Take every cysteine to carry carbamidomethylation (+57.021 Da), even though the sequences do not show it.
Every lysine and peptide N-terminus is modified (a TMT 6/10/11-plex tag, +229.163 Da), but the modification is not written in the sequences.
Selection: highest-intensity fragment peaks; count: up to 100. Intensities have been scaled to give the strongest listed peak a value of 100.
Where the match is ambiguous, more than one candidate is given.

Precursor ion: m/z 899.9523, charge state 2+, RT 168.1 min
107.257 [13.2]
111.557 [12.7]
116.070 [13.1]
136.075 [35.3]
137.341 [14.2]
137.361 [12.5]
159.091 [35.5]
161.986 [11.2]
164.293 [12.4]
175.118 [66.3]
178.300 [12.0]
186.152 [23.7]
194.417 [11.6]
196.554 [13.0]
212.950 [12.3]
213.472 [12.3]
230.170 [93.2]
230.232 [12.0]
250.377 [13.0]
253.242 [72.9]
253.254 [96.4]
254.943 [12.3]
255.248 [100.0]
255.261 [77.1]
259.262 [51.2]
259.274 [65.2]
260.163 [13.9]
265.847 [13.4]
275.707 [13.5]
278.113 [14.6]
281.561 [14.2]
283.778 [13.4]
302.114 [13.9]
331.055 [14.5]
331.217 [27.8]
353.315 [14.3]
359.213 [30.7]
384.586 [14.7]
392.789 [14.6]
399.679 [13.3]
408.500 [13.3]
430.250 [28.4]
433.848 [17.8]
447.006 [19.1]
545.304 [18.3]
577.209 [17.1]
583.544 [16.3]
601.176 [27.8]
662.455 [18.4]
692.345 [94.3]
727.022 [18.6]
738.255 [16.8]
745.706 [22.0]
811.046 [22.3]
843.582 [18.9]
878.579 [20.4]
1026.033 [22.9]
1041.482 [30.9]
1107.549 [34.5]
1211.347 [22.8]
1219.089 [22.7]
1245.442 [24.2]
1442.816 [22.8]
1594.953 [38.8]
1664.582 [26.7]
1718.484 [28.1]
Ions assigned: y1 +R 175.12 | y5 545.30 | y9 1107.55 | b1 +E 359.21 | b2 +A 430.25 | b4 +FD 692.35 | b6 +WY 1041.48 | a1 331.22 | immonium Y 136.08 | immonium W 159.09 | intact tag 230.17
Match: EAFDWYNVVVGDR
How sure: confident, 98%
Alternatives: nothing close
PTMs: only the fixed ones; Formula: C80[13C]4H120N19[15N]O24; Precursor mass error: +0.6 ppm; Bonds covered: 6 of 12; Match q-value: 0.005; Protein: Acetyl-coenzyme A synthetase (MGAL_10B012949, A0A8B6CTX1); Observed mass: 1797.890 Da

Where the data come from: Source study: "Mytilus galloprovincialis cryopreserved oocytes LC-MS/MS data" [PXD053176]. The sample under study is from Mytilus galloprovincialis. The sample: material: oocytes; multiplexed conditions: seawater control, DMSO 1.5 M, ethylene glycol 1.5 M, each cryoprotectant with flash freezing or monitored slow freezing; fraction: 4. Protease used: trypsin. Note that the instrument was LTQ Orbitrap Elite.